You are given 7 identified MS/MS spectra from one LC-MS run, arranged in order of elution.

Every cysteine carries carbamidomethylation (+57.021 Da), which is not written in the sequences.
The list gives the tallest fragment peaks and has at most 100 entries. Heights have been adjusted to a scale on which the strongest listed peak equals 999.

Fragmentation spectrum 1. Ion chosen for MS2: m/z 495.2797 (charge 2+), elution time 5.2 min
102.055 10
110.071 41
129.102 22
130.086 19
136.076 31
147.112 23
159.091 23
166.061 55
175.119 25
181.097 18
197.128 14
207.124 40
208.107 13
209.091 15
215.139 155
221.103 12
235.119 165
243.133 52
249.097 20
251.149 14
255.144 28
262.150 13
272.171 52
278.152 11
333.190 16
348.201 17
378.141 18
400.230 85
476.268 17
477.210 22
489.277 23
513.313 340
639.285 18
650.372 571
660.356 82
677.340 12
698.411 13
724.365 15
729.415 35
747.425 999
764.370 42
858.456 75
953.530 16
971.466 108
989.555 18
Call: LEPHLQPR
Chance of being right: 0.99
PTMs: none; Calculated monoisotopic mass: 988.5454 Da; Measured neutral mass: 988.545 Da
Fragment annotation:
102.055	Imm-E
110.071	Imm-H
175.119	y1
207.124	int. PH-CO
215.139	a2
235.119	int. PH
243.133	b2
251.149	int. HL
255.144	y2-NH3
272.171	y2
348.201	int. PHL
400.230	y3
513.313	y4
650.372	y5
747.425	y6
858.456	y7-H2O
989.555	prec

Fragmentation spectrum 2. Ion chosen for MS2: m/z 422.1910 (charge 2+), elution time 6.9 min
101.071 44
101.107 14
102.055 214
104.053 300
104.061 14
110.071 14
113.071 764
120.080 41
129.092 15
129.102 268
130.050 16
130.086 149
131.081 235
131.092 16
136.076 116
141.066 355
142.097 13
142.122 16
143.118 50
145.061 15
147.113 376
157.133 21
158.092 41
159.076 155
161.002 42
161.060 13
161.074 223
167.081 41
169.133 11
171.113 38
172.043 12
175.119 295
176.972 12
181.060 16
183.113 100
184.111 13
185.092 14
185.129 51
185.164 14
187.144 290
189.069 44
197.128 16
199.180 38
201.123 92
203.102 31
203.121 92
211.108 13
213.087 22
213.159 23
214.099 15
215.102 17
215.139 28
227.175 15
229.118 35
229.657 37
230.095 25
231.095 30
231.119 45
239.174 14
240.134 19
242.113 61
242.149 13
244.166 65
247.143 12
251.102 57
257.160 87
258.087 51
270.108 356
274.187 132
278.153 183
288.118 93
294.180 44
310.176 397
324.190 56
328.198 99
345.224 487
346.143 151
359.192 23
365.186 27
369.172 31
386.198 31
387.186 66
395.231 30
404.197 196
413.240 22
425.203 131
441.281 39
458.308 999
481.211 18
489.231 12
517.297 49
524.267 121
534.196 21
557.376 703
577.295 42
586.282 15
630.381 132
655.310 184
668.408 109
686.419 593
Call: GMMVDYK
Chance of being right: 0.95
PTMs: none; Calculated monoisotopic mass: 842.3666 Da; Measured neutral mass: 842.367 Da
Fragment annotation:
101.107	Imm-K
104.053	Imm-M
129.102	y1-H2O
130.086	y1-NH3
136.076	Imm-Y
147.113	y1
161.074	a2
189.069	b2
310.176	y2
425.203	y3
524.267	y4
534.196	b5
655.310	y5

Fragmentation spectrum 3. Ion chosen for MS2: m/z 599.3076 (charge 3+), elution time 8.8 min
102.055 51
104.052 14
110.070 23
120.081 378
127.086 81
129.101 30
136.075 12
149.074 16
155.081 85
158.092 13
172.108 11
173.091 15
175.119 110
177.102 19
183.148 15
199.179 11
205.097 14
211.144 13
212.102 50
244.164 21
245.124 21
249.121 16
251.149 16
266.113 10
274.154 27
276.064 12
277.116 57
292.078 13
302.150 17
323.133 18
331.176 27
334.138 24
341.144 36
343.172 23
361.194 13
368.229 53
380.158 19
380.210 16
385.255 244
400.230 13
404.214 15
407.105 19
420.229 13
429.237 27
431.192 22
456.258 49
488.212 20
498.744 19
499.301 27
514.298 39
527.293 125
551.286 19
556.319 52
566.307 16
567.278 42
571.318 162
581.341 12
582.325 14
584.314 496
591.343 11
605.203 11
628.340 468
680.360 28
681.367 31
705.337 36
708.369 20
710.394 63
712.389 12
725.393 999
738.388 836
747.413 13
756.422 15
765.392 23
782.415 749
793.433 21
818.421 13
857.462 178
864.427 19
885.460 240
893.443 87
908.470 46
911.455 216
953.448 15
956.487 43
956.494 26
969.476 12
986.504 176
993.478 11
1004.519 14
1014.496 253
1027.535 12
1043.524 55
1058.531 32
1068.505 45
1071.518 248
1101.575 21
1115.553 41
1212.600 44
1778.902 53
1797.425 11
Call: RGELAGPGFEGPGGEPIR
Chance of being right: 0.99
PTMs: none; Calculated monoisotopic mass: 1794.9013 Da; Measured neutral mass: 1794.901 Da
Fragment annotation:
102.055	Imm-E
120.081	Imm-F
127.086	int. GP-CO
155.081	int. GP
158.092	y1-NH3
175.119	y1
177.102	int. GF-CO
183.148	int. PI-CO
205.097	int. GF
211.144	int. PI
212.102	int. GPG
249.121	int. FE-CO
277.116	int. FE
302.150	int. PGF
334.138	int. GFE
341.144	int. EGPG
343.172	b3
368.229	y3-NH3
385.255	y3
431.192	int. PGFE
456.258	b4
488.212	int. PGFEG
498.744	b10-H2O(2+)
499.301	a5
514.298	y4
527.293	b5
556.319	a6
566.307	b6-H2O
571.318	y5
584.314	b6
628.340	y6
681.367	b7
708.369	y7-NH3
710.394	a8
725.393	y7
738.388	b8
765.392	y8-NH3
782.415	y8
857.462	a9
885.460	b9
893.443	y9-H2O
911.455	y9
986.504	a10
1014.496	b10
1043.524	a11
1058.531	y10
1071.518	b11
1115.553	y11
1212.600	y12

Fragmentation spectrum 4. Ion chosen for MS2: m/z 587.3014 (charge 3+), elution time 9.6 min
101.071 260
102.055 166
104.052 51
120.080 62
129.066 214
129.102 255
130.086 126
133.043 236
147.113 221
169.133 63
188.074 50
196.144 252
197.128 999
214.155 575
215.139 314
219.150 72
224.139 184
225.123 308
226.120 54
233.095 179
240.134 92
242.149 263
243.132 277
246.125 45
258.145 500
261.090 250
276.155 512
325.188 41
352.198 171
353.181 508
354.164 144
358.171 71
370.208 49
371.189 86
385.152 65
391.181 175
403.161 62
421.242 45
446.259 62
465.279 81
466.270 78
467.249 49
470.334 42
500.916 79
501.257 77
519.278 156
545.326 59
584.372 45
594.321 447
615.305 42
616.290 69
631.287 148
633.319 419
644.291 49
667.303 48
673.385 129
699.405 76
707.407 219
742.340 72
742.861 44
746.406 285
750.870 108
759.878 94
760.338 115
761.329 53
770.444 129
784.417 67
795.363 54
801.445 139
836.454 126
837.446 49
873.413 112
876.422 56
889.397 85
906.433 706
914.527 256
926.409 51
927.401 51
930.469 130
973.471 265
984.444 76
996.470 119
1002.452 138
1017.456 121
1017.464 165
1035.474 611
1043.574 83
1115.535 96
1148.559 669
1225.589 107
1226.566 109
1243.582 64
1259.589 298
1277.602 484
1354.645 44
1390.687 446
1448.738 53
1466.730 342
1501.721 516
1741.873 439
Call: QIQLELECINKDEK
Chance of being right: 0.99
PTMs: only the fixed ones; Calculated monoisotopic mass: 1758.8822 Da; Measured neutral mass: 1758.882 Da
Fragment annotation:
101.071	a1
102.055	Imm-E
129.102	y1-H2O
130.086	y1-NH3
133.043	Imm-C(cam)
147.113	y1
214.155	a2
215.139	int. LE-CO
224.139	b2-H2O
225.123	b2-NH3
242.149	b2
243.132	int. LE
258.145	y2-H2O
276.155	y2
352.198	b3-H2O
353.181	b3-NH3
358.171	int. NKD
370.208	b3
371.189	int. QLE
385.152	int. LEC-H2O
391.181	y3
403.161	int. LEC
465.279	b4-H2O
466.270	b4-NH3
519.278	y4
594.321	b5-H2O
615.305	y5-H2O
616.290	y5-NH3
633.319	y5
707.407	b6-H2O
746.406	y6
750.870	y12-H2O(2+)
759.878	y12(2+)
836.454	b7-H2O
906.433	y7
1017.464	y8-H2O
1035.474	y8
1148.559	y9
1259.589	y10-H2O
1277.602	y10
1390.687	y11
1466.730	b12-H2O
1501.721	y12-NH3
Another precursor seems to contribute: MELQQVEGLK [z=2] - b2 261.090, y4 446.259, y5 545.326, y6 673.385, y7 801.445, y8 914.527, y9 1043.574

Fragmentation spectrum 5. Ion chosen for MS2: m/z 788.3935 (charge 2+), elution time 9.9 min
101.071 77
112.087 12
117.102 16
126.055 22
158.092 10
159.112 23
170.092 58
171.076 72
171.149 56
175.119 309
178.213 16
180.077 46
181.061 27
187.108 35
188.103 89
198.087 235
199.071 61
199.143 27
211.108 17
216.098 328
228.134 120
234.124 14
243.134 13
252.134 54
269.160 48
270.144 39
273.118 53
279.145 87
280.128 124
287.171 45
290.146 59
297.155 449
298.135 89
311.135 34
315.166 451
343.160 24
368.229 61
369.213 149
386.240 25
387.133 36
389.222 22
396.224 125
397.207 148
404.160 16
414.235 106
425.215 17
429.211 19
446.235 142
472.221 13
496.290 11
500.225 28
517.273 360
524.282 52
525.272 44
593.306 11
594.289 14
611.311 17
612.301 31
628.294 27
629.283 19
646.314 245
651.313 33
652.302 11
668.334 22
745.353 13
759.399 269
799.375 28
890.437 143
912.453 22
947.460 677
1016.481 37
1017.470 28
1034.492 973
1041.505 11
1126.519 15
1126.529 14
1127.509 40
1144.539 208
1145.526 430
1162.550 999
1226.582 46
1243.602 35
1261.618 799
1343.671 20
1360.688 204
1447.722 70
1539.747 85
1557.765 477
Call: QSVVQSGMLEAGVDR
Chance of being right: 0.99
PTMs: none; Calculated monoisotopic mass: 1574.7723 Da; Measured neutral mass: 1574.772 Da
Fragment annotation:
101.071	a1
112.087	Imm-R-NH3
158.092	y1-NH3
159.112	int. SV-CO
171.149	int. VV-CO
175.119	y1
187.108	int. SV
188.103	a2
198.087	b2-H2O
199.071	b2-NH3
199.143	int. VV
216.098	b2
228.134	int. VQ
243.134	int. LE
273.118	y2-NH3
287.171	a3
290.146	y2
297.155	b3-H2O
315.166	b3
343.160	int. AGVD
386.240	a4
396.224	b4-H2O
397.207	b4-NH3
404.160	int. QSGM
414.235	b4
429.211	y4-NH3
446.235	y4
517.273	y5
524.282	b5-H2O
611.311	b6-H2O
612.301	b6-NH3
629.283	y6-NH3
646.314	y6
668.334	b7-H2O
759.399	y7
799.375	b8-H2O
890.437	y8
912.453	b9-H2O
947.460	y9
1016.481	y10-H2O
1017.470	y10-NH3
1034.492	y10
1041.505	b10-H2O
1144.539	y11-H2O
1145.526	y11-NH3
1162.550	y11
1243.602	y12-H2O
1261.618	y12
1343.671	y13-NH3
1360.688	y13
1447.722	y14

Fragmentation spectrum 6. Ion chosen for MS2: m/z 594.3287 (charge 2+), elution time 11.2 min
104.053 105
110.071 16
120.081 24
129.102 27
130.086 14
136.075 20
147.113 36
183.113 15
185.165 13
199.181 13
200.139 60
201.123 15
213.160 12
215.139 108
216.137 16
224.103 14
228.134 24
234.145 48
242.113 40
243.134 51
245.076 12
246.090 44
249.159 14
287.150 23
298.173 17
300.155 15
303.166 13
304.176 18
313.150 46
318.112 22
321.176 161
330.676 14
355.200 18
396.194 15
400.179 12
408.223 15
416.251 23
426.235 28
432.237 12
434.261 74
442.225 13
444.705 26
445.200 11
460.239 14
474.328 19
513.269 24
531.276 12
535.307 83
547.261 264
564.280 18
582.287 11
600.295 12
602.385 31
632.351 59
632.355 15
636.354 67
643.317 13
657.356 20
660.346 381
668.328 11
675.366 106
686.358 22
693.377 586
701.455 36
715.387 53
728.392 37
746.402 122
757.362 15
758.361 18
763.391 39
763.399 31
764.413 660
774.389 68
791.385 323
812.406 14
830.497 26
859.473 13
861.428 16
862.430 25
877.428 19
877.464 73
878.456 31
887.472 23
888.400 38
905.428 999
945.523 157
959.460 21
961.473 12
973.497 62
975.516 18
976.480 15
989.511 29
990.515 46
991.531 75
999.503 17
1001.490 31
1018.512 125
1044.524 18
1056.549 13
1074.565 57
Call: LEDEVQTLLK
Chance of being right: 0.90
PTMs: none; Calculated monoisotopic mass: 1186.6445 Da; Measured neutral mass: 1186.643 Da
Fragment annotation:
129.102	y1-H2O
130.086	y1-NH3
147.113	y1
215.139	a2
243.134	b2
474.328	y4
602.385	y5
701.455	y6
830.497	y7
945.523	y8
1056.549	y9-H2O
1074.565	y9

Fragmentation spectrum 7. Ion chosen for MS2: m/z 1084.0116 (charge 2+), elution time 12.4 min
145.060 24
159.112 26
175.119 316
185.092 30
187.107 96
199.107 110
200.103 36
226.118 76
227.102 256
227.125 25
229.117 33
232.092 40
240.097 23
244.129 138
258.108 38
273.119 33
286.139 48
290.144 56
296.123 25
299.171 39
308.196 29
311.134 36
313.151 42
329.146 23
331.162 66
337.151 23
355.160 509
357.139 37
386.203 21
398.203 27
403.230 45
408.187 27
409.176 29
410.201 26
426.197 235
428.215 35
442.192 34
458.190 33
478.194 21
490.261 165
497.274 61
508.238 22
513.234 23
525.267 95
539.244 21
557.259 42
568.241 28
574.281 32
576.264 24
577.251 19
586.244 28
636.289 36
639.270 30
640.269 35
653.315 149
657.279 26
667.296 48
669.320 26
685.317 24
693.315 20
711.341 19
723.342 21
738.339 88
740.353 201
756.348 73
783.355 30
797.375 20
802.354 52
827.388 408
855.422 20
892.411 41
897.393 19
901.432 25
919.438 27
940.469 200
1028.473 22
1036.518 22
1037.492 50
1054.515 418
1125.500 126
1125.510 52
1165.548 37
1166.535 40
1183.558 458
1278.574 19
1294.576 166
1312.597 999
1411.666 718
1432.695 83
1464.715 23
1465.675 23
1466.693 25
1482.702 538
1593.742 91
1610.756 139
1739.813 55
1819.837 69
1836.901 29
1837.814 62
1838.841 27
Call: VSGSPEQAVEENLSSYSLDR
Chance of being right: 0.99
PTMs: none; Calculated monoisotopic mass: 2166.0077 Da; Measured neutral mass: 2166.009 Da
Fragment annotation:
145.060	int. SG
159.112	a2
175.119	y1
185.092	int. SP
187.107	b2
199.107	int. PE-CO
200.103	int. QA
226.118	b3-H2O
227.102	int. PE
229.117	int. VE
232.092	int. SGS
240.097	int. EQ-H2O
244.129	b3
258.108	int. EQ
273.119	y2-NH3
290.144	y2
299.171	int. QAV
311.134	int. EQA-H2O
313.151	b4-H2O
329.146	int. EQA
331.162	b4
337.151	int. PEQ-H2O
355.160	int. PEQ
386.203	y3-NH3
403.230	y3
410.201	b5-H2O
426.197	int. PEQA
428.215	b5
442.192	int. SPEQ
490.261	y4
525.267	int. PEQAV
539.244	b6-H2O
557.259	b6
636.289	y5-NH3
653.315	y5
667.296	b7-H2O
685.317	b7
723.342	y6-NH3
738.339	b8-H2O
740.353	y6
756.348	b8
797.375	y14-NH3(2+)
827.388	y7
855.422	b9
940.469	y8
1036.518	y9-H2O
1037.492	y9-NH3
1054.515	y9
1165.548	y10-H2O
1166.535	y10-NH3
1183.558	y10
1294.576	y11-H2O
1312.597	y11
1411.666	y12
1464.715	y13-H2O
1465.675	y13-NH3
1482.702	y13
1593.742	y14-NH3
1610.756	y14
1739.813	y15
1819.837	y16-NH3

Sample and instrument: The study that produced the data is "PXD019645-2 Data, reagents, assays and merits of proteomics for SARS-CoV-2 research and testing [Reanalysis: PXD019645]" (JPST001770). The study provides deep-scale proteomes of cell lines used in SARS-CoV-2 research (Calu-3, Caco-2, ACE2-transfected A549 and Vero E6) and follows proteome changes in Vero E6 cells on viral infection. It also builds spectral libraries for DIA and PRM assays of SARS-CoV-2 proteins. Digested with trypsin. Instrument of acquisition: Orbitrap Fusion Lumos.